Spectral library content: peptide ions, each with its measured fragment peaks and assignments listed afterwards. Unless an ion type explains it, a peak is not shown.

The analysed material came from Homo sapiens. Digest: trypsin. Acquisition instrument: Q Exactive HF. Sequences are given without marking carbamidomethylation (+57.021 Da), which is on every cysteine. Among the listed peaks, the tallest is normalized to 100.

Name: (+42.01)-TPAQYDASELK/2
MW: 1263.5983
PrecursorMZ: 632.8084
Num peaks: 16
116.071 12 a1
129.103 100 y1-H2O
130.087 30 y1-NH3
136.076 31 Imm-Y
147.113 46 y1
223.109 50 b2-H2O
260.198 21 y2
297.158 10 internal-PAQ
371.235 8 y3-H2O
547.314 10 y5
561.277 12 y10²⁺
662.337 13 y6
825.403 22 y7
936.438 9 y8-NH3
953.462 15 y8
1024.499 37 y9
Probability: 0.90